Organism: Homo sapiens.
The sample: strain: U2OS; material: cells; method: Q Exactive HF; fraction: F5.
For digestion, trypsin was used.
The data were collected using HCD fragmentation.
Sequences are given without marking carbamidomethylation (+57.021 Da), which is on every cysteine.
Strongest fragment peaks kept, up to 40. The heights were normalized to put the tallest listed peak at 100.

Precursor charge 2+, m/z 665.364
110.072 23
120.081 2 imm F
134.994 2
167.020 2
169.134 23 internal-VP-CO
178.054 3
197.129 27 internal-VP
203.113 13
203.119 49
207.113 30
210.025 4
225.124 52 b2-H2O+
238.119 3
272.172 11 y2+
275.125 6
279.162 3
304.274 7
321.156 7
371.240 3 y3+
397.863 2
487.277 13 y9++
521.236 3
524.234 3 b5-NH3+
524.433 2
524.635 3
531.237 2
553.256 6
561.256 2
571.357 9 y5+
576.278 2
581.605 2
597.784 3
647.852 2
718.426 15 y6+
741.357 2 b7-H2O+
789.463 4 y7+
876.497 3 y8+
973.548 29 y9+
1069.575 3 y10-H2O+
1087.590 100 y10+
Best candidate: [Acetyl]-ISNPSAFSIVPR [0.99]
Molecular formula: C60H96N16O18; Share of listed intensity explained: 63%; Protein match: MAX gene-associated protein (MGA, Q8IWI9); Position in protein: 2247-2258; Organism: Homo sapiens; Neutral mass: 1328.713 Da; Order taken from the database: I1-S2, S8-I9, P11-R12